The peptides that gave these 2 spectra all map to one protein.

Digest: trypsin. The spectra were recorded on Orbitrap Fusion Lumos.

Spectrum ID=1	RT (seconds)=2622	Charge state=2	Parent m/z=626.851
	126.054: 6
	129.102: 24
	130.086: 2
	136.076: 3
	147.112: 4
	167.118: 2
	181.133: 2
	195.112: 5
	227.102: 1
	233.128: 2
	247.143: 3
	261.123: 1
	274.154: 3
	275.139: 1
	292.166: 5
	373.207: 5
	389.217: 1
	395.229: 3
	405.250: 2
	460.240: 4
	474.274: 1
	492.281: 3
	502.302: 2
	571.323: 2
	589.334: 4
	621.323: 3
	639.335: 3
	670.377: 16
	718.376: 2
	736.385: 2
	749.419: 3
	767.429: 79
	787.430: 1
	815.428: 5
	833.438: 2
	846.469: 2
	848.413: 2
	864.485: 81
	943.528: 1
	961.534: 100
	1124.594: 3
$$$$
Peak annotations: 147.112: y1 +K; 373.207: y3 +PE; 460.240: y4 +S; 670.377: y6 +PI; 767.429: y7 +P; 864.485: y8 +P; 961.534: y9 +P; 1124.594: y10 +Y; 292.166: b2 +KY; 389.217: b3 +P; 129.102: y1-H2O; 130.086: y1-NH3; 749.419: y7-H2O; 846.469: y8-H2O; 943.528: y9-H2O; 274.154: b2-H2O; 275.139: b2-NH3; 167.118: int PP-CO; 195.112: int PP; 227.102: int PE; 233.128: int YP-CO; 261.123: int YP; 395.229: int PPIS; 405.250: int PPPI; 492.281: int PPPIS; 502.302: int PPPPI; 589.334: int PPPPIS; 621.323: int PPISPE; 136.076: immonium Y
Call: KYPPPPISPEK (confidence 0.99)

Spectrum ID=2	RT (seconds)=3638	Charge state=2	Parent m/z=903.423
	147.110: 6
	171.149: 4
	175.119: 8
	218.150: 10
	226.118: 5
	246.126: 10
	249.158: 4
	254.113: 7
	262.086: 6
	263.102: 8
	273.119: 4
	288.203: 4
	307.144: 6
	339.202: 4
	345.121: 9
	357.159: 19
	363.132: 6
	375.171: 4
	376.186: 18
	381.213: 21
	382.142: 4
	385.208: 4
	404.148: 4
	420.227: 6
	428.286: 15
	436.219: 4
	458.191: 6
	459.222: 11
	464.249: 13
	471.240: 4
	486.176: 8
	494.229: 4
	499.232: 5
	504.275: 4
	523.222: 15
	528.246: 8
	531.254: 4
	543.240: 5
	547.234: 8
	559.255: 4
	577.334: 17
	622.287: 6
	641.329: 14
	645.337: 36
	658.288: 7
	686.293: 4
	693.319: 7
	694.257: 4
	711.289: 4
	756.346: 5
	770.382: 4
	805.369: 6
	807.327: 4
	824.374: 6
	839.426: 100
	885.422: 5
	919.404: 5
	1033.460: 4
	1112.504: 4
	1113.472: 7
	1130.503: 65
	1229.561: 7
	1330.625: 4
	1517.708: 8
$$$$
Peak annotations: 147.110: y1 +K; 307.144: y2 +C[Carbamidomethyl]; 420.227: y3 +L; 645.337: y5 +PQ; 805.369: y6 +C[Carbamidomethyl]; 919.404: y7 +N; 1033.460: y8 +N; 1130.503: y9 +P; 1229.561: y10 +V; 1330.625: y11 +T; 363.132: b3 +TTC[Carbamidomethyl]; 531.254: y4-NH3; 1113.472: y9-NH3; 345.121: b3-H2O; 559.255: b5-H2O; 339.202: int PQL; 357.159: int TC[Carbamidomethyl]I-H2O; 375.171: int TC[Carbamidomethyl]I; 486.176: int PNNC[Carbamidomethyl]; 499.232: int C[Carbamidomethyl]PQL; 711.289: int PNNC[Carbamidomethyl]PQ
Call: TTC[Carbamidomethyl]ITVPNNC[Carbamidomethyl]PQLC[Carbamidomethyl]K (confidence 0.99)

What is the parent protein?
Uncharacterized protein (g.17160, A0A1B6FQJ2, Cuerna arida).

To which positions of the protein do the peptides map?
TTCITVPNNCPQLCK (231-245), KYPPPPISPEK (326-336).

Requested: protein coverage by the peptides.
26/620 residues (4%).